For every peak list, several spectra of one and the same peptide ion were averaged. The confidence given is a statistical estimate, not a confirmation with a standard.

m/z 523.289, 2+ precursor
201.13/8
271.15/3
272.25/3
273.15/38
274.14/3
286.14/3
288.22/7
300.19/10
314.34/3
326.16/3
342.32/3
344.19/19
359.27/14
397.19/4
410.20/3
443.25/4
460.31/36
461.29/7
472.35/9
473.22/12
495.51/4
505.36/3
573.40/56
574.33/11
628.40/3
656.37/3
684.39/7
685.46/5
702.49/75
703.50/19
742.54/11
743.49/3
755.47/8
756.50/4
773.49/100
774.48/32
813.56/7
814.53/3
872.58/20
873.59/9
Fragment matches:
288.22 → y2 +LR
359.27 → y3 +A
460.31 → y4 +T
573.40 → y5 +L
702.49 → y6 +E
773.49 → y7 +A
872.58 → y8 +V
273.15 → b2 +[+42.0106]-MV
344.19 → b3 +A
473.22 → b4 +E
271.15 → y2-NH3
342.32 → y3-NH3
443.25 → y4-NH3
684.39 → y6-H2O
755.47 → y7-H2O
326.16 → b3-H2O
461.29 → y4 isotope
574.33 → y5 isotope
703.50 → y6 isotope
774.48 → y7 isotope
873.59 → y8 isotope
Assignment: [+42.0106]-MVAELTALR 99%
Mods: acetylation on the N-terminus
Calculated monoisotopic mass: 1044.5638 Da
Share of listed intensity explained: 84%
Bonds covered: 7 of 8
Organism: Escherichia coli

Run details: Sample: Escherichia coli. Fragment ions were generated by HCD. Fragment tolerance: 0.5 m/z.